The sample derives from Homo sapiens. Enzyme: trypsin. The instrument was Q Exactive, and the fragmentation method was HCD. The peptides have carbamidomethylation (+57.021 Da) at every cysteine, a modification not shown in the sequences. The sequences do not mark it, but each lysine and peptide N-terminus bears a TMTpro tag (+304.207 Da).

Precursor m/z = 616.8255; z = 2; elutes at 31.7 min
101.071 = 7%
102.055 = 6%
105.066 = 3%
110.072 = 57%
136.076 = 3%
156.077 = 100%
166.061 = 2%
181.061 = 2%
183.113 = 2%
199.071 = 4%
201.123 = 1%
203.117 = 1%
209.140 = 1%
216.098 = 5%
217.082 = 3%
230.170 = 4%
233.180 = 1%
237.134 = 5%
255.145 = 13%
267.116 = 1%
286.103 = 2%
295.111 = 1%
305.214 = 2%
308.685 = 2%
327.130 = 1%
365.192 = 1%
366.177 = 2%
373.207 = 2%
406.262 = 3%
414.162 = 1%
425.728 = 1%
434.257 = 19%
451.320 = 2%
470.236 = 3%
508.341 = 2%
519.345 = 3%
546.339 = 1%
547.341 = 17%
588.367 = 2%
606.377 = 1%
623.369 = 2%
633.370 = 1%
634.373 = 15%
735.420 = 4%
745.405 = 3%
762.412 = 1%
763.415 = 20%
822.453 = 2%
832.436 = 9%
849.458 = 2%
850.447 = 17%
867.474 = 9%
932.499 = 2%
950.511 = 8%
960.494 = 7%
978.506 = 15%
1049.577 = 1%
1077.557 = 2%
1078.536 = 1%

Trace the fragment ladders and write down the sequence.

The precursor appears at m/z 616.8255 with charge 2+; its neutral mass is 1231.636 Da.

y series, read from the C-terminus, beginning at water plus a proton (19.018):
y1 156.077: +137.059 = H
y2 255.145: +99.068 = V
y4 470.236: +215.091 = tentatively N + T, or Q + S, order unknown
What is left from the last y ion to MH+: 762.41 = an unresolved gap

b series | from N-terminus | start H+ (1.007):
b1 434.257: +433.250 = E with the terminal +304.21
b2 547.341: +113.084 = L/I
b3 634.373: +87.032 = S
b4 763.415: +129.042 = E
b5 850.447: +87.032 = S
b6 978.506: +128.059 = Q
From the last b ion to the whole peptide (MH+ - H2O): 236.13 = tentatively H + V, order unknown

The matched sequence, ELSESQVH, has a theoretical mass of 1231.637 Da. These steps cannot tell L from I.

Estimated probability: 0.99
What each peak is: 101.071 imm Q, 102.055 imm E, 110.072 imm H, 156.077 y1, 183.113 int LS-18, 199.071 int SE-18, 201.123 int LS, 216.098 int SQ, 217.082 int SE, 237.134 y2-18, 255.145 y2, 305.214 intact tag, 365.192 y3-18, 366.177 y3-17, 406.262 a1, 434.257 b1, 470.236 y4, 519.345 a2, 547.341 b2, 606.377 a3, 634.373 b3, 735.420 a4, 745.405 b4-18, 763.415 b4, 822.453 a5, 832.436 b5-18, 850.447 b5, 950.511 a6, 960.494 b6-18, 978.506 b6